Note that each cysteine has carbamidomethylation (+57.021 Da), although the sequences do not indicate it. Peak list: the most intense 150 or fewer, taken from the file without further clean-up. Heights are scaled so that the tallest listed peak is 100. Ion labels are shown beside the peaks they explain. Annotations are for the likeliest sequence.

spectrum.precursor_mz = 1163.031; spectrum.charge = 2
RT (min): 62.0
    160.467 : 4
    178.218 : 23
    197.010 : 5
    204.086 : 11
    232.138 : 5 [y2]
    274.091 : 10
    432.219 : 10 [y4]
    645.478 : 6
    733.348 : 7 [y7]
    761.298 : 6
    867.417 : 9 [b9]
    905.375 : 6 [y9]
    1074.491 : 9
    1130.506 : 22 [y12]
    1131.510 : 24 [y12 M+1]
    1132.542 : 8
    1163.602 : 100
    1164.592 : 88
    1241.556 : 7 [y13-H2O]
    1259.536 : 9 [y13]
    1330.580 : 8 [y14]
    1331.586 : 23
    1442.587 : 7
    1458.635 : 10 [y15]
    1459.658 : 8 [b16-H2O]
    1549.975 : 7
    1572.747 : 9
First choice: AEGPLGDNIQAEGPAGDSVDAEGR
Estimated confidence: fairly high, 90%
Other candidates: none
Modified residues: none | Elemental formula: C94H149N29O40 | Calculated mass: 2324.0517 Da | Explained intensity: 28% | Bonds covered: 8 of 23 | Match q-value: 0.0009 | Species: Homo sapiens | Observed mass: 2324.047 Da | Specificity: one end was not made by the enzyme

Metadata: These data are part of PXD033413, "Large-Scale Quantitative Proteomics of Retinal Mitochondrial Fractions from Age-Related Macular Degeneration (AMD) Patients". Species of origin: Homo sapiens. Proteins were digested with trypsin. Spectra were acquired on Orbitrap Fusion Lumos.